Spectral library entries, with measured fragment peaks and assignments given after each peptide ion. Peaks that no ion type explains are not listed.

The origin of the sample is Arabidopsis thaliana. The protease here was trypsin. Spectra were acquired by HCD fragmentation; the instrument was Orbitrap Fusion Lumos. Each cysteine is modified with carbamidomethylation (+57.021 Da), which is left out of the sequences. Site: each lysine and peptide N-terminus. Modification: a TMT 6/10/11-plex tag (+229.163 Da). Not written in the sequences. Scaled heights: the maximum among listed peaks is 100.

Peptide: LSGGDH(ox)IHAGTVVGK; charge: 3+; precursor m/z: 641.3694
(110.071,38) [immonium H]|(209.103,6) [int HA]|(230.113,2) [int AGT]|(230.170,36) [whole tag]|
(315.260,8) [a1]|(343.254,19) [b1]|(376.276,13) [y1]|(406.711,3) [b6 2+]|
(430.287,3) [b2]|(433.297,64) [y2]|(487.307,3) [b3]|(499.305,7) [y8 2+]|
(522.775,3) [b8-H2O 2+]|(531.781,100) [b8 2+]|(532.366,68) [y3]|(567.299,23) [b9 2+]|
(595.810,27) [b10 2+]|(631.434,31) [y4]|(635.365,37) [precursor-H2O 3+]|(637.329,48) [b11-H2O 2+]|
(646.335,17) [b11 2+]|(659.358,14) [b5]|(686.862,15) [b12-H2O 2+]|(695.869,8) [b12 2+]|
(714.471,4) [y5-H2O]|(732.483,24) [y5]|(745.405,8) [b13 2+]|(771.494,8) [y6-H2O]|
(773.915,4) [b14 2+]|(781.425,3) [y14-H2O 2+]|(789.504,71) [y6]|(812.411,38) [b6]|
(842.536,5) [y7-H2O]|(860.542,44) [y7]|(897.501,29) [a7]|(925.496,30) [b7]|
(997.599,7) [y8]|(1062.554,6) [b8]
Assignment confidence: highly likely

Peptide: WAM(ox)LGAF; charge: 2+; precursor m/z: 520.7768
(120.081,45) [immonium F]|(166.086,60) [y1]|(230.171,45) [whole tag]|(237.124,13) [y2]|
(242.150,2) [int LGA]|(388.255,4) [a1]|(416.250,10) [b1]|(459.292,2) [a2]|
(487.287,64) [b2]|(570.325,18) [b3-CH4SO]|(634.323,100) [b3]|(683.409,8) [b4-CH4SO]|
(719.412,5) [a4]|(740.430,31) [b5-CH4SO]|(747.407,9) [b4]|(804.428,40) [b5]|
(811.467,10) [b6-CH4SO]|(847.470,7) [a6]|(875.465,11) [b6]
Assignment confidence: almost certain

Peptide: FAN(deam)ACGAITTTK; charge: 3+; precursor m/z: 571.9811
(120.081,73) [immonium F]|(133.043,15) [immonium C(cam)]|(230.170,74) [whole tag]|(289.097,8) [int ACG]|
(376.277,100) [y1]|(377.239,7) [b1]|(448.277,13) [b2]|(477.325,70) [y2]|
(563.304,51) [b3]|(567.320,7) [y9-H2O 2+]|(576.324,11) [y9 2+]|(578.372,57) [y3]|
(606.344,9) [a4]|(634.341,34) [b4]|(679.420,78) [y4]|(792.506,9) [y5]|
(793.508,9) [y5 isotope]|(794.376,9) [b5]|(851.399,76) [b6]|(894.434,13) [a7]|
(922.431,64) [b7]|(1035.521,10) [b8]
Assignment confidence: almost certain

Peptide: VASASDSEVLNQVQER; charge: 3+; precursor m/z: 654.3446
(175.119,26) [y1]|(185.056,4) [int SD-H2O]|(199.071,12) [int SE-H2O]|(203.066,5) [int SD]|
(217.082,8) [int SE]|(228.134,5) [int LN]|(230.170,8) [whole tag]|(243.108,7) [int NQ]|
(301.244,4) [a1]|(304.161,8) [y2]|(329.239,11) [b1]|(342.177,4) [int NQV]|
(356.193,5) [int LNQ]|(400.276,9) [b2]|(415.192,7) [y3-NH3]|(432.221,22) [y3]|
(469.296,6) [b3-H2O]|(487.308,14) [b3]|(493.273,3) [y8 2+]|(514.267,4) [y4-NH3]|
(530.350,3) [a4]|(531.289,30) [y4]|(540.338,5) [b4-H2O]|(558.346,29) [b4]|
(627.369,4) [b5-H2O]|(642.322,5) [y5-NH3]|(645.377,17) [b5]|(659.348,25) [y5]|
(756.364,16) [y6-NH3]|(760.405,64) [b6]|(773.391,84) [y6]|(819.443,3) [a7]|
(829.426,30) [b7-H2O]|(847.438,25) [b7]|(869.450,10) [y7-NH3]|(886.475,71) [y7]|
(948.484,18) [a8]|(958.465,8) [b8-H2O]|(968.510,3) [y8-NH3]|(976.479,100) [b8]|
(985.543,21) [y8]|(1047.556,4) [a9]|(1057.537,5) [b9-H2O]|(1075.549,21) [b9]|
(1114.586,4) [y9]|(1188.636,3) [b10]
Assignment confidence: almost certain